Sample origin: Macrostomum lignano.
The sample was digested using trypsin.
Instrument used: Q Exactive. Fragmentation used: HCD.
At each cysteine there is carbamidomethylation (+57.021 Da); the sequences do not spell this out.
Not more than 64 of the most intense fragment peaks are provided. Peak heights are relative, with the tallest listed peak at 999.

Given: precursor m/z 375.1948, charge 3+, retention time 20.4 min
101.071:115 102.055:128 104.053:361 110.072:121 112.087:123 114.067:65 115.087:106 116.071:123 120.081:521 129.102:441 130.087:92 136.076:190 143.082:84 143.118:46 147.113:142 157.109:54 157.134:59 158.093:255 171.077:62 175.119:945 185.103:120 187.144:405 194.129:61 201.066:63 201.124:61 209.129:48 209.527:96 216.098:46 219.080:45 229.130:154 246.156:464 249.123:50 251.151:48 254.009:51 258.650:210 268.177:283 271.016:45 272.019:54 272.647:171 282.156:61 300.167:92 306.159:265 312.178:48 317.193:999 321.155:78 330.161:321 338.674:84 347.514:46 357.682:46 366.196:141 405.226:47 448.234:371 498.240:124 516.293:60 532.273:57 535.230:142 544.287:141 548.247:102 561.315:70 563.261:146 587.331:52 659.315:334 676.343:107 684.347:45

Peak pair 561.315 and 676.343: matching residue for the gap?
The spacing of 115.028 matches aspartate (D), whose residue mass is 115.027.

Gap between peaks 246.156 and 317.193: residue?
Observed 71.037, residue mass 71.037, matched to alanine (A).

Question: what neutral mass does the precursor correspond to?
In daltons, 1122.563, from (m/z − 1.00728) × 3.

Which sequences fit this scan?
KRFEDMAAR
Assignment confidence: 99%
Alternative assignments: n/a

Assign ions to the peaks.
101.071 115 unknown
102.055 128 imm. E
104.053 361 imm. M
110.072 121 unknown
112.087 123 imm. R-17
114.067 65 unknown
115.087 106 AA-28 internal
116.071 123 unknown
120.081 521 imm. F
129.102 441 unknown
130.087 92 unknown
136.076 190 unknown
143.082 84 AA internal
143.118 46 unknown
147.113 142 unknown
157.109 54 y1-18
157.134 59 unknown
158.093 255 y1-17
171.077 62 unknown
175.119 945 y1
185.103 120 unknown
187.144 405 unknown
194.129 61 unknown
201.066 63 unknown
201.124 61 unknown
209.129 48 unknown
209.527 96 unknown
216.098 46 unknown
219.080 45 unknown
229.130 154 y2-17
246.156 464 y2
249.123 50 unknown
251.151 48 unknown
254.009 51 unknown
258.650 210 unknown
268.177 283 b2-17
271.016 45 unknown
272.019 54 unknown
272.647 171 b4-17^2+
282.156 61 unknown
300.167 92 y3-17
306.159 265 unknown
312.178 48 unknown
317.193 999 y3
321.155 78 unknown
330.161 321 b5-17^2+
338.674 84 b5^2+
347.514 46 unknown
357.682 46 unknown
366.196 141 unknown
405.226 47 unknown
448.234 371 y4
498.240 124 y8^2+
516.293 60 unknown
532.273 57 unknown
535.230 142 unknown
544.287 141 b4-17
548.247 102 RFED internal
561.315 70 b4
563.261 146 y5
587.331 52 unknown
659.315 334 b5-17
676.343 107 b5
684.347 45 unknown